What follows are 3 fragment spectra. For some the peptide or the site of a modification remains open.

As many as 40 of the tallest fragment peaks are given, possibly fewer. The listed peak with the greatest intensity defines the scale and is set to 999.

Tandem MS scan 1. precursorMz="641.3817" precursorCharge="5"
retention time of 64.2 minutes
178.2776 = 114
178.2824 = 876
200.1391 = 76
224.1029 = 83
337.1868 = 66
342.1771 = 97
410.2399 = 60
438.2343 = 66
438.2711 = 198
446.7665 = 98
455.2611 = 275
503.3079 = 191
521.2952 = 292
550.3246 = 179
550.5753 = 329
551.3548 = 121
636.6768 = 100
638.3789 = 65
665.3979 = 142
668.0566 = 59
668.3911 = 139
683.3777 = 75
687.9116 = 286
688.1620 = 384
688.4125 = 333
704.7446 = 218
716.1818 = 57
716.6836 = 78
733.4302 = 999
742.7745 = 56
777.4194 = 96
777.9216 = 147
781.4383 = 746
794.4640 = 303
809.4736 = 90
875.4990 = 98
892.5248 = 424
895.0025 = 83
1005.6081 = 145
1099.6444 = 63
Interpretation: VGNALPLINIPVGTVVHNIELKPGKGGQLVR
ID confidence: 60%
Fragment annotation:
ion	m/z
y19+++	668.0566
y21++	1099.6444
y21+++	733.4302
b4+	342.1771
b5+	455.2611
b7+	665.3979
b9+	892.5248
b10+	1005.6081
b5-NH3+	438.2343
b9-NH3+	875.4990
int(PLIN)	438.2711
int(PLINI)	551.3548
y19+++ isotope	668.3911

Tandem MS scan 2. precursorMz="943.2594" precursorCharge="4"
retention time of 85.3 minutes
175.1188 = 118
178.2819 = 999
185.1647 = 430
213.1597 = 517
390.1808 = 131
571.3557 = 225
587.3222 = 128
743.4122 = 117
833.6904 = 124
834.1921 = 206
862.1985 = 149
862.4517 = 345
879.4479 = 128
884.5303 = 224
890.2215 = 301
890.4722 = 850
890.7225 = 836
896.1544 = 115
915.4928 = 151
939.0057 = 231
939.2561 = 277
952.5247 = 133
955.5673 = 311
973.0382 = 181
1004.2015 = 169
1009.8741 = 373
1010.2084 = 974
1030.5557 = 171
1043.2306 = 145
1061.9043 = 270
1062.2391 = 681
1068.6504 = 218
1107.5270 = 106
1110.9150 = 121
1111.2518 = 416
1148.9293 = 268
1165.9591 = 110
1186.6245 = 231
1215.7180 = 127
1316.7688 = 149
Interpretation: IVINM[Oxidation]GVGDAVQNAKAIDSAVEELTFIAGQKPVVTR
ID confidence: 90%
Fragment annotation:
ion	m/z
y1+	175.1188
y5+	571.3557
y8+	884.5303
y9+	955.5673
y10+	1068.6504
y11+	1215.7180
y12+	1316.7688
y18++	973.0382
y19++	1030.5557
y27+++	952.5247
y29+++	1009.8741
y31+++	1061.9043
y32+++	1110.9150
y33+++	1148.9293
y34+++	1186.6245
y34++++	890.2215
b2+	213.1597
b5+	587.3222
b7+	743.4122
a2+	185.1647
parent-NH3++++	939.0057
y34++++ isotope	890.4722
y34++++ 2nd isotope	890.7225
parent-NH3++++ isotope	939.2561
y29+++ isotope	1010.2084
y31+++ isotope	1062.2391
y32+++ isotope	1111.2518

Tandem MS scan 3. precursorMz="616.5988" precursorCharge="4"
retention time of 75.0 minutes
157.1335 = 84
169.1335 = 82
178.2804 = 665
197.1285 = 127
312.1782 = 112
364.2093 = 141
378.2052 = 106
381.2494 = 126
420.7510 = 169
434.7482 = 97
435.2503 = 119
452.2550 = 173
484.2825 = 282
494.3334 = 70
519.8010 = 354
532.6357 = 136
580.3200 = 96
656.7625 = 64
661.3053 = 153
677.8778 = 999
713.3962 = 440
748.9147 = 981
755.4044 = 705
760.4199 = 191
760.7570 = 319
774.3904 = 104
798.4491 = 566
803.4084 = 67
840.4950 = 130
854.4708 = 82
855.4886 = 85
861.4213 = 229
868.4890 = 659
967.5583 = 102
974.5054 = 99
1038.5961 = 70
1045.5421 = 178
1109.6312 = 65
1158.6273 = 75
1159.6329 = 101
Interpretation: unidentified

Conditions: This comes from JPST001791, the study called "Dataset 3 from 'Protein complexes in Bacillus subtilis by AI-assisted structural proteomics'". Sample species: Bacillus subtilis subsp. subtilis str. 168. Cells crosslinked in suspension with DSSO, lysed; soluble proteome fractionated by protein SEC into pools; tryptic digestion; crosslinked peptides enriched by SCX and separated by peptide SEC; Orbitrap Fusion Lumos or Q Exactive HF LC-MS/MS. Sample conditions: strain: 168; material: cells, soluble proteome; treatment: in-cell crosslinking with DSSO; extract: crosslinked peptides enriched by cation exchange and size exclusion chromatography. The peptides come from proteins digested with trypsin. The spectra were recorded on Orbitrap Fusion Lumos.